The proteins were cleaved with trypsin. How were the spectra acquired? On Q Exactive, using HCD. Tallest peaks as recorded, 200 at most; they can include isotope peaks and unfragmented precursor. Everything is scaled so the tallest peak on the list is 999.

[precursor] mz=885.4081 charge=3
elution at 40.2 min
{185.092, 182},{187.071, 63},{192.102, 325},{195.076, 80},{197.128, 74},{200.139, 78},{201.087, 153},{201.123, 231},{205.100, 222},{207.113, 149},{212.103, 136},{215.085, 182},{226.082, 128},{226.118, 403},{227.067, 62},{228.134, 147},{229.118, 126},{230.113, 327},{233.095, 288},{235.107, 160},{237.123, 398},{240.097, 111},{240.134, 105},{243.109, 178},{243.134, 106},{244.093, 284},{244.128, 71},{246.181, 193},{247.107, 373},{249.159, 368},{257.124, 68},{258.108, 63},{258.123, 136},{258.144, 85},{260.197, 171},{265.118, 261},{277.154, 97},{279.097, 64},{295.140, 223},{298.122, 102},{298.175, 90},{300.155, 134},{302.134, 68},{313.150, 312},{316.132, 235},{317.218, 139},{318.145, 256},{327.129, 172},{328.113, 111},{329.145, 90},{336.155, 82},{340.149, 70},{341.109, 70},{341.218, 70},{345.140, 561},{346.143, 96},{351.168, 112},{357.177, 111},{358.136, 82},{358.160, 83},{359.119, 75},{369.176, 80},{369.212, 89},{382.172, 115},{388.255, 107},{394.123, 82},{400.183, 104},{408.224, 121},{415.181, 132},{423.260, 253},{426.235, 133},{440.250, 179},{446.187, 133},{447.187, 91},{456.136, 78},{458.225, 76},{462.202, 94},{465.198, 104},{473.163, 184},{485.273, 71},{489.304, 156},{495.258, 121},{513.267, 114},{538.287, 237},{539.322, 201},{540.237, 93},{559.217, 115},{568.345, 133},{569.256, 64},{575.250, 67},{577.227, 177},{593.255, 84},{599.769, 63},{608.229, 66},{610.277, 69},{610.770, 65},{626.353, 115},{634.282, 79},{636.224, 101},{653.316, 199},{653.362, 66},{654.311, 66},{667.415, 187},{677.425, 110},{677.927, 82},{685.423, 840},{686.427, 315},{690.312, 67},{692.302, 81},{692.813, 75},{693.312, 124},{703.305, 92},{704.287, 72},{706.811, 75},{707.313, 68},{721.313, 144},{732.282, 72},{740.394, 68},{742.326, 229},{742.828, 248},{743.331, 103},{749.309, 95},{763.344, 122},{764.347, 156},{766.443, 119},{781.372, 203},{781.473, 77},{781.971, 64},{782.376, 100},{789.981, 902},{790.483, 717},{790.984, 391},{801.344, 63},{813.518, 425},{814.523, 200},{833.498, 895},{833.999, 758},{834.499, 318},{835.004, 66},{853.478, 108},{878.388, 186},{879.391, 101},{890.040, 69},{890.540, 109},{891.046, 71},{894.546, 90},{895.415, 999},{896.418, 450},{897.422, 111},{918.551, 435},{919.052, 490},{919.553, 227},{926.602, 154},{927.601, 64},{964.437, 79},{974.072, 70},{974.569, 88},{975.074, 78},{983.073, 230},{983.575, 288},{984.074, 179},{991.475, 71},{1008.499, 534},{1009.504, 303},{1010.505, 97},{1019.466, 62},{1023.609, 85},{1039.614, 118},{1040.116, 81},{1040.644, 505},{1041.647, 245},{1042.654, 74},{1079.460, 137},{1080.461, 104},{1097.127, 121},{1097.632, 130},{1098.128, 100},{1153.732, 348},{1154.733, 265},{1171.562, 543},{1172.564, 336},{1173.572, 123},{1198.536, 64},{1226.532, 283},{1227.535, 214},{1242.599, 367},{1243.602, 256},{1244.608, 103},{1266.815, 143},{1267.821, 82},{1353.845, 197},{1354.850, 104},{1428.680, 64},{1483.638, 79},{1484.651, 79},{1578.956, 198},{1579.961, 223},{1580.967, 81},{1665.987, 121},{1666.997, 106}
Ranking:
1. YTAEQQKDDFWAYINQDDYLK, 99%
PTMs: none
Molecular formula: C121H168N28O40
Bonds covered: 17 of 20
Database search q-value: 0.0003
Marked peaks:
y2	260.197
y3	423.260
y4	538.287
y5	653.316
y6	781.372
y7	895.415
y8	1008.499
y9	1171.562
y10	1242.599
y11	1428.680
b2	265.118
b3	336.155
b4	465.198
b5	593.255
b6	721.313
b8	964.437
b9	1079.460
b9++	540.237
b10	1226.532
b11++	706.811
b12	1483.638
b12++	742.326
y6-NH3	764.347
y7-NH3	878.388
y8-NH3	991.475
b2-H2O	247.107
b3-H2O	318.145
b5-H2O	575.250
b6-H2O	703.305
b6-NH3	704.287
a2	237.123
a10	1198.536
int TAE	302.134
int AEQ	329.145
int NQD	358.136
int QDD	359.119
int DDY	394.123
int NQDD	473.163
b11++ isotope	707.313
b12++ isotope	742.828
b12++ 2nd isotope	743.331
y6 isotope	782.376
y7-NH3 isotope	879.391
y7 isotope	896.418
y7 2nd isotope	897.422
y8 isotope	1009.504
y8 2nd isotope	1010.505
b9 isotope	1080.461
y9 isotope	1172.564
y9 2nd isotope	1173.572
b10 isotope	1227.535
y10 isotope	1243.602
y10 2nd isotope	1244.608
b12 isotope	1484.651